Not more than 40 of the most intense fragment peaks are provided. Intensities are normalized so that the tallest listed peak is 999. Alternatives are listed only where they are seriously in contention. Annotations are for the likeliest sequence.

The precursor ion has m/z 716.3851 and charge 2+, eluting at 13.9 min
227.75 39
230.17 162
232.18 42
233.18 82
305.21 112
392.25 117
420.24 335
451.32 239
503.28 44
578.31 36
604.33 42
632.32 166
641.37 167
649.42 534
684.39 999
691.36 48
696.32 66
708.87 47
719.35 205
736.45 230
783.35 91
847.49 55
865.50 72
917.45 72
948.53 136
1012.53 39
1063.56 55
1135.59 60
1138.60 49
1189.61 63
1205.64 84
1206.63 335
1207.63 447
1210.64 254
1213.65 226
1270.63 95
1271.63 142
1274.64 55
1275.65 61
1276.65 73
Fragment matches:
m/z 305.21: tag ion
m/z 392.25: a1
m/z 420.24: b1
m/z 451.32: y1
m/z 503.28: b2-CH4SO
m/z 632.32: b3-CH4SO
m/z 649.42: y3
m/z 684.39: precursor-CH4SO 2+
m/z 696.32: b3
m/z 719.35: b4-CH4SO
m/z 736.45: y4
m/z 783.35: b4
m/z 847.49: y5-H2O
m/z 865.50: y5
m/z 917.45: b6-CH4SO
m/z 948.53: y6-CH4SO
m/z 1012.53: y6
Call: [TMTpro]-DM[Oxidation]ESPTK[TMTpro] (99%)
Modified residues: a TMTpro tag on the N-terminus, oxidation on M2 and a TMTpro tag on K7
Elemental formula: C48[13C]14H104N10[15N]4O21S
Error: -1.1 ppm
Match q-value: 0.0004
From protein: Microtubule-associated protein 4 (MAP4, P27816)
Organism: Homo sapiens
Precursor neutral mass: 1430.756 Da
Order not shown by the fragments: P5-T6

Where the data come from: This sample is of Homo sapiens origin. The proteins were cleaved with trypsin. Fragmentation mode: HCD.